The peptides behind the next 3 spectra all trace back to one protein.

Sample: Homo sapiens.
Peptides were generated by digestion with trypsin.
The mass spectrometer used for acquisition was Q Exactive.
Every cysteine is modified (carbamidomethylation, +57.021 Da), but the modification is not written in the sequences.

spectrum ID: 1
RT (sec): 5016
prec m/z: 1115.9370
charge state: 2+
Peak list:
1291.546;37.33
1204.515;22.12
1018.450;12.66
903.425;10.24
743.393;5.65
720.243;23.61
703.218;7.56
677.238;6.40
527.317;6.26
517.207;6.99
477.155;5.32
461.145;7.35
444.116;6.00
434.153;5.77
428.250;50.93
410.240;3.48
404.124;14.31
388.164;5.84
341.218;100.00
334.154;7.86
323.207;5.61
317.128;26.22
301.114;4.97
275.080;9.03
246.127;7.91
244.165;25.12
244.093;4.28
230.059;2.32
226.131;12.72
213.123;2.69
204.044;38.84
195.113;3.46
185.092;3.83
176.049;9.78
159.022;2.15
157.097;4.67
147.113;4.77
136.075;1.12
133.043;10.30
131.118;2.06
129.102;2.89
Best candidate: (carb)-CICNEGYSGEDCSEVSPPK [strong]
Peak annotations: y1-18 (129.10), Imm-C(cam) (133.04), Imm-Y (136.08), y1 (147.11), int SP-28 (157.10), a1 (176.05), int SP (185.09), int PP (195.11), b1 (204.04), int NE (244.09), y2 (244.17), int CN (275.08), int NEG (301.11), b2 (317.13), y3-18 (323.21), y3 (341.22), int ICN (388.16), int CNE (404.12), y4-18 (410.24), y4 (428.25), int CNEG (461.15), b3 (477.16), int ICNE (517.21), y5 (527.32), b5-17 (703.22), b5 (720.24), y7 (743.39), y8 (903.43), y9 (1018.45), y11 (1204.52), y12 (1291.55)

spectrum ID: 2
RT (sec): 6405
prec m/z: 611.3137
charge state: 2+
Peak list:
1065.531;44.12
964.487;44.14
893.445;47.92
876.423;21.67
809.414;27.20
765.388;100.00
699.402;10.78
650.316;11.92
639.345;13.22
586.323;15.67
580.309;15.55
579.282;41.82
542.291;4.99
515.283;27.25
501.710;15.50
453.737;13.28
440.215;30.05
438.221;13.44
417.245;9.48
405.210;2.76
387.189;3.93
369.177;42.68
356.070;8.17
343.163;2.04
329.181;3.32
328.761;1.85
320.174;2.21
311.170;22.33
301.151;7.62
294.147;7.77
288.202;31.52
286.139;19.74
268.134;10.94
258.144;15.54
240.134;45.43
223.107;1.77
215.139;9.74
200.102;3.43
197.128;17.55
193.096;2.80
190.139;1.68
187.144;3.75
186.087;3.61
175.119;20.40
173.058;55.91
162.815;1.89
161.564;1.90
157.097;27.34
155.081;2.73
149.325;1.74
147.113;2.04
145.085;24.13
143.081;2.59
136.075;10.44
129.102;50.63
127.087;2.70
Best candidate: (carb)-ITAQGQYELR [strong]
Peak annotations: a1 (129.10), Imm-Y (136.08), b1 (157.10), y1 (175.12), int QG (186.09), int AQ (200.10), b2-18 (240.13), b2 (258.14), y2 (288.20), int TAQ (301.15), b3-18 (311.17), b3 (329.18), y3 (417.25), y7-18^2 (438.22), b4-17 (440.22), y4 (580.31), y6 (765.39), y7-17 (876.42), y7 (893.45), y8 (964.49), y9 (1065.53)

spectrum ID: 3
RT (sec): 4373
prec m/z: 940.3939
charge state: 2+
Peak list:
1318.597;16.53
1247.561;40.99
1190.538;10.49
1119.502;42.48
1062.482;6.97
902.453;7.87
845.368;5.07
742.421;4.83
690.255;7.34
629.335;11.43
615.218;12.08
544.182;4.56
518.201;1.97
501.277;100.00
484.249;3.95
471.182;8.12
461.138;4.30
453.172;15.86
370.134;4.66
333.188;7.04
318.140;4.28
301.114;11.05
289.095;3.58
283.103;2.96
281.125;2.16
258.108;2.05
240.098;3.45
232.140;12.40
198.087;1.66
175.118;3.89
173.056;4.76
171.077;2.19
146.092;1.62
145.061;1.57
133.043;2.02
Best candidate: (carb)-EQCTAGAGCCLQPATGR [strong]
Peak annotations: Imm-C(cam) (133.04), a1 (145.06), b1 (173.06), y1 (175.12), y2 (232.14), b2-18 (283.10), int QC (289.10), b2 (301.11), y3 (333.19), y5-17 (484.25), y5 (501.28), b4-18 (544.18), b5-18 (615.22), y6 (629.34), b6 (690.26), y7 (742.42), y16-18^2 (845.37), y8 (902.45), y9 (1062.48), y10 (1119.50), y11 (1190.54), y12 (1247.56), y13 (1318.60)

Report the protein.
Tenascin (TNC, P24821).